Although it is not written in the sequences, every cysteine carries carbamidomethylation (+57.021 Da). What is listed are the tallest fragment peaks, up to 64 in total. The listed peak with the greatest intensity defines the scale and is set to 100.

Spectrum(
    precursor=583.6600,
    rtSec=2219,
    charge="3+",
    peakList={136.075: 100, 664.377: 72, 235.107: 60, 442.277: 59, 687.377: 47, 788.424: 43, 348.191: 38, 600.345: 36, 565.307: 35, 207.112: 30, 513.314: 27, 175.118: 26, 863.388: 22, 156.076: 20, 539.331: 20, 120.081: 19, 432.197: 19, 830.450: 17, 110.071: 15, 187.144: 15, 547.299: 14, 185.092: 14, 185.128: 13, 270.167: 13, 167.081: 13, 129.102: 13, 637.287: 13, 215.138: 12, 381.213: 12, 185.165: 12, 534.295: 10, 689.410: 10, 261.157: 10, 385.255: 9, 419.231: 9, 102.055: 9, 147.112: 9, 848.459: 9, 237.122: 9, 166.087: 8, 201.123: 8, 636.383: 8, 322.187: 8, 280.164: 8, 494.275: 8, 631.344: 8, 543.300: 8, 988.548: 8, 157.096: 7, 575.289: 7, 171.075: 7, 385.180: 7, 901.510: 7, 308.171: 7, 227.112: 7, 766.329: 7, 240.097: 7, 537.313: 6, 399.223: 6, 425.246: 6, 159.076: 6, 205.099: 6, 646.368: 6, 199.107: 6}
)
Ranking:
  VAHGSLVPSLTSSAGPLR (99%)
Explained intensity: 51%; Cleavages seen: 12 of 17; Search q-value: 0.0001; Order not fixed by the main ion series: V1-H3, G4-L6, P16-L17
Peak identities: 664.377 b7; 442.277 y4; 687.377 y7; 788.424 y8; 600.345 y6; 565.307 b6; 513.314 y5; 175.118 y1; 830.450 b9-18; 110.071 Imm-H; 187.144 int. LT-28; 547.299 b6-18; 185.092 int. PS; 167.081 int. PS-18; 215.138 int. LT; 381.213 b8^2; 534.295 y11-18^2; 385.255 y3; 848.459 b9; 201.123 int. SL; 636.383 a7; 543.300 y11^2; 988.548 y10; 157.096 int. PS-28; 901.510 y9; 308.171 b3; 537.313 a6; 399.223 int. PSLT; 425.246 y4-17; 159.076 int. SA; 646.368 b7-18

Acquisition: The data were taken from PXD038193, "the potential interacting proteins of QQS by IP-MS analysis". The sample analysed here came from Arabidopsis thaliana. Sample conditions: material: anthers; time: flower stage 12-15; genotype: QQS overexpression (35S:QQS-GFP); extract: anti-GFP immunoprecipitation. The proteins had been digested by trypsin. The instrument in this experiment was LTQ; ions were fragmented by HCD.